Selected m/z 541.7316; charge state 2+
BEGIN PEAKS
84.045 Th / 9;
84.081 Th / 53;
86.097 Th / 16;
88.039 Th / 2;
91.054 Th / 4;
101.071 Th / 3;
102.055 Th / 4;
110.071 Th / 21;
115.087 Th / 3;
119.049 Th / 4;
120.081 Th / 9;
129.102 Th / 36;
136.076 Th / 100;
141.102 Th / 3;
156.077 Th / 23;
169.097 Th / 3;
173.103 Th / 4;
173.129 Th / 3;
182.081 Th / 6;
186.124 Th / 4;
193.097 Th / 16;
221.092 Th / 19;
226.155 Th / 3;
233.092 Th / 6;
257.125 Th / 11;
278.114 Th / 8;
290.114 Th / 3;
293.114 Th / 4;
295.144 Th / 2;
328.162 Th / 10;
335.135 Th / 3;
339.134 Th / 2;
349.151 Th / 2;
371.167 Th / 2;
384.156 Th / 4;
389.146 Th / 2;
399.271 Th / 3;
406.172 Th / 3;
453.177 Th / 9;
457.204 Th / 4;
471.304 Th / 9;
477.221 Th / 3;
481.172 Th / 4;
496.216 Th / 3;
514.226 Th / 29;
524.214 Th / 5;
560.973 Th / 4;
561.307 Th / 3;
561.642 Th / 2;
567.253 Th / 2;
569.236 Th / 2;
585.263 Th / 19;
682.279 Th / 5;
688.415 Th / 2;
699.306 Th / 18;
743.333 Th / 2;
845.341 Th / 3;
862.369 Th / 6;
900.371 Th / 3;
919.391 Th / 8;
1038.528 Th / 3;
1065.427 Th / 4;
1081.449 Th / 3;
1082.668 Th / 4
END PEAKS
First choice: YGYNAGEATH
Assignment confidence: near certain, 99%
Modifications: none
Chemical formula: C47H63N13O17
Error: +2.0 ppm
Share of listed intensity explained: 59%
Bond coverage: 9 of 9
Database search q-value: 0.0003
Neutral mass: 1081.449 Da
Peak identities:
- E-H2O immonium, 84.045
- E immonium, 102.055
- H immonium, 110.071
- Y immonium, 136.076
- y1+, 156.077
- a2+, 193.097
- b2+, 221.092
- y2+, 257.125
- internal YN, 278.114
- y3+, 328.162
- internal GYN, 335.135
- internal YNA, 349.151
- b3+, 384.156
- internal GYNA, 406.172
- y4+, 457.204
- b4-NH3+, 481.172
- y5-H2O+, 496.216
- y5+, 514.226
- y6-H2O+, 567.253
- b5+, 569.236
- y6+, 585.263
- y7-NH3+, 682.279
- y7+, 699.306
- y8-NH3+, 845.341
- y8+, 862.369
- y9+, 919.391

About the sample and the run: The study's record names Homo sapiens and Human immunodeficiency virus 1. HLA class I-peptide complexes immunoprecipitated with W6/32 from infected cells, acid-eluted, RP-HPLC pre-fractionated into odd/even pools; nanoLC C18 60 min gradient, Q Exactive HF-X DDA, HCD. Recorded for this sample: strain: CD4.221-C*12:02; material: B lymphoblastoid cells; treatment: HIV-1 NL4-3 PolV472A infection; genotype: virus Pol V472A mutant; time: 3 days post infection; extract: HLA class I peptides (W6/32 immunoprecipitation); fraction: even fraction pool. A protease was not used on the sample before the peptides were measured.